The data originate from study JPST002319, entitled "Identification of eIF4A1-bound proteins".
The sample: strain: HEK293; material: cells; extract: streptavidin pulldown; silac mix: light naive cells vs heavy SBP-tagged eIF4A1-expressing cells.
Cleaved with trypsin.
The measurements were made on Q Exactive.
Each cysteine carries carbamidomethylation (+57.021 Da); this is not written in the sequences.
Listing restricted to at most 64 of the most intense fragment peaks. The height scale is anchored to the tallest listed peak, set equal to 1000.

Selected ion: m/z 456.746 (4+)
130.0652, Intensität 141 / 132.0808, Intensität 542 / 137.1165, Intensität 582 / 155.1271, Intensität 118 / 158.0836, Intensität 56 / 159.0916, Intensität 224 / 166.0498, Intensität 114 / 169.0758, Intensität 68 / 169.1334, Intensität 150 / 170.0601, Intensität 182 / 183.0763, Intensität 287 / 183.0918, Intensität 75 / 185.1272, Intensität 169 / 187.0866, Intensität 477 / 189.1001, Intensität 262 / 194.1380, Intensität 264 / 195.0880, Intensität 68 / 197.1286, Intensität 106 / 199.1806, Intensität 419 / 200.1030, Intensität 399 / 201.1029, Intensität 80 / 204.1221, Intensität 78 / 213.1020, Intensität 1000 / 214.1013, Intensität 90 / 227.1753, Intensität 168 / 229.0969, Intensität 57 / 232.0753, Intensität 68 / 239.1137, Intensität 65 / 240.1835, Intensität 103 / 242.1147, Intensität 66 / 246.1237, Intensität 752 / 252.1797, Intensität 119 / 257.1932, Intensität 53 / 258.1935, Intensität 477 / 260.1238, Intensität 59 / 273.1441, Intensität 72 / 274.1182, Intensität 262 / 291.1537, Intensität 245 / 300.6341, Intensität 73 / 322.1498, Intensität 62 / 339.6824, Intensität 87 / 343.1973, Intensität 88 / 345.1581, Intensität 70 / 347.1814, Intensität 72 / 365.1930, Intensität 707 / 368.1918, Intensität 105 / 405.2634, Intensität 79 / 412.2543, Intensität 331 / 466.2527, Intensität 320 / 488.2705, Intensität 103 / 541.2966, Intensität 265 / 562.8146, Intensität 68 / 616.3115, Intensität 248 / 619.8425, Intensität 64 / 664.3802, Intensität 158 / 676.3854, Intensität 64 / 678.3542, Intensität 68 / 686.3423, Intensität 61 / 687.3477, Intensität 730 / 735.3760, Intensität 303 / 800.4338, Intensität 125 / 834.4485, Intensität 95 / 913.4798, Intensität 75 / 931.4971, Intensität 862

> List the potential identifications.
SWAQLNGK[Label:13C(6)15N(2)]PVGHEGGLR[Label:13C(6)15N(4)], 0.99

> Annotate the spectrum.
imm(W) at 159.0916, y1 at 185.1272, a2 at 246.1237, b2 at 274.1182, y6^2 at 339.6824, b3 at 345.1581, y7^2 at 368.1918, y4 at 412.2543, y9^2 at 466.2527, y5 at 541.2966, y11^2 at 562.8146, y12^2 at 619.8425, y13^2 at 676.3854, y6 at 678.3542, y7 at 735.3760, y8 at 834.4485, y9-18 at 913.4798, y9 at 931.4971

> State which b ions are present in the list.
b2 and b3.

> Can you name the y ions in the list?
y1, y4, y5, y6, y7, y8, y9, y11, y12 and y13.

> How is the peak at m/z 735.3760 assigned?
m/z 735.3760 is labelled y7, which refers to the last 7 residues (GHEGGLR), charge 1+.